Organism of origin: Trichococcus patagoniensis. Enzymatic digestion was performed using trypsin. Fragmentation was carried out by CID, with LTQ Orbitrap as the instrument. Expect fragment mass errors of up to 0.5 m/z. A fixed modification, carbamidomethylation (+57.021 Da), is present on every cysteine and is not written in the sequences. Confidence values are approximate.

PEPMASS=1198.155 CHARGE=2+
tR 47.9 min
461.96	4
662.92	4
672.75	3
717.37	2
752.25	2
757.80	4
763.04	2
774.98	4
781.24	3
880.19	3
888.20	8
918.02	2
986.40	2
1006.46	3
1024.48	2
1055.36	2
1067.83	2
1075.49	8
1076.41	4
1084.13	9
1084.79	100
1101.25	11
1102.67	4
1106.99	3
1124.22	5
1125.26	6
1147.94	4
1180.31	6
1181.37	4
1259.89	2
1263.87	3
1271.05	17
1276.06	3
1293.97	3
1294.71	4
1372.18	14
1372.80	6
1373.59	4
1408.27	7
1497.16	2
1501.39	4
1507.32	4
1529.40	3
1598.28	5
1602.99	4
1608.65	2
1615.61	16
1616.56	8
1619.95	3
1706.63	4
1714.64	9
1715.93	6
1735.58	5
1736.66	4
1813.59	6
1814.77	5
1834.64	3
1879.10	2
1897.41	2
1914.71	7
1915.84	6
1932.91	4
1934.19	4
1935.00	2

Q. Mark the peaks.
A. 461.96 -> y(4)+ | 774.98 -> y(7)+ +DVV | 888.20 -> y(8)+ +L | 1101.25 -> y(10)+ +NV | 1501.39 -> y(14)+ | 1615.61 -> y(15)+ +N | 1714.64 -> y(16)+ +V | 1813.59 -> y(17)+ +V | 1914.71 -> y(18)+ +T | 1084.79 -> y(21)++ +PGV | 1124.22 -> b(11)+ | 1408.27 -> b(14)+ +GIN | 1507.32 -> b(15)+ +V | 1735.58 -> b(17)+ +LD | 1834.64 -> b(18)+ +V | 662.92 -> b(7)-H2O+ | 763.04 -> b(8)-NH3+ | 752.25 -> a(8)+ | 1616.56 -> y(15)+ isotope | 1736.66 -> b(17)+ isotope | 1814.77 -> y(17)+ isotope

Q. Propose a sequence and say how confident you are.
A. NLPGVTVVNETGINVLDVVSNNK
Assignment confidence: 99%

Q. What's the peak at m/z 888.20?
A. The peak at m/z 888.20 belongs to y(8)+, i.e. the last 8 residues (LDVVSNNK), charge 1+.